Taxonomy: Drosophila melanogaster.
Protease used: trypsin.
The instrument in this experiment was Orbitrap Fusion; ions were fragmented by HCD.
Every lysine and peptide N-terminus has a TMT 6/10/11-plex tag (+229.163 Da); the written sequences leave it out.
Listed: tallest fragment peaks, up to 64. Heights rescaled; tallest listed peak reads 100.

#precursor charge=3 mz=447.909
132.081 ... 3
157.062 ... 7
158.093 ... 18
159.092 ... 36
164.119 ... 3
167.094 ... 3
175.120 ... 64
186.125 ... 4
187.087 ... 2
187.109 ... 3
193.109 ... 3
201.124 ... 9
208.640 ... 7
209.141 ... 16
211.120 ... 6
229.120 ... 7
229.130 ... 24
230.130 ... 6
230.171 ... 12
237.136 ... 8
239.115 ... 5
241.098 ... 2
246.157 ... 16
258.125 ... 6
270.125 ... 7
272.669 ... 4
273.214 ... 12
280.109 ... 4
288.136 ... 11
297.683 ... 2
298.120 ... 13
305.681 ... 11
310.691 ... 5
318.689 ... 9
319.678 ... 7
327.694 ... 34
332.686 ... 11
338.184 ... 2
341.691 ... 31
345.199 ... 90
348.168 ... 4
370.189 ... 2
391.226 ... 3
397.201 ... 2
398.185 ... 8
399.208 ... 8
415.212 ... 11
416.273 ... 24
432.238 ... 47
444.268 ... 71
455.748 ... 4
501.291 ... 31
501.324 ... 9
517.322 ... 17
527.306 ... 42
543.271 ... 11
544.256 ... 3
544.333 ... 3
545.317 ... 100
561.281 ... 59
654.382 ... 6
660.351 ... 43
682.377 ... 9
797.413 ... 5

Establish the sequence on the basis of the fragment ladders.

The neutral mass is 1340.705 Da for the 3+ precursor at m/z 447.909.

y-ion ladder, read starting at the C-terminus, from H2O plus a proton (19.018):
y1 175.120: +156.102 = R
y2 246.157: +71.037 = A
y3 432.238: +186.081 = W
y4 561.281: +129.043 = E
y5 660.351: +99.070 = V
y6 797.413: +137.062 = H
Remainder from the last y ion to MH+: 544.30 = tentatively E + W, after taking off the terminal +229.16, order unknown

The b-ion series, read from the N-terminus, with a start of 1.007 (one proton):
b1 345.199: +344.192 = D with the terminal +229.16
b2 444.268: +99.069 = V
b3 545.317: +101.049 = T
b4 682.377: +137.060 = H

The assignment is DVTHVEWAR, and calculation gives its mass as 1340.704 Da.

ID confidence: 0.99
Annotation: 545.317 is b3, 345.199 is b1, 444.268 is b2, 175.120 is y1, 561.281 is y4, 432.238 is y3, 660.351 is y5, 527.306 is b3-H2O, 159.092 is immonium W, 341.691 is b4++, 416.273 is a2, 229.130 is y2-NH3, 158.093 is y1-NH3, 517.322 is a3, 209.141 is int. HV-CO, 246.157 is y2, 230.171 is tag ion, 332.686 is b4-H2O++, 543.271 is y4-H2O, 415.212 is y3-NH3, 682.377 is b4, 201.124 is int. VT, 399.208 is y6++, 237.136 is int. HV, 229.120 is int. VE, 230.130 is int. WA-CO, 258.125 is int. WA, 654.382 is a4, 211.120 is int. TH-CO, 797.413 is y6, 239.115 is int. TH, 455.748 is b6++, 391.226 is b5++, 544.256 is y4-NH3, 338.184 is int. VTH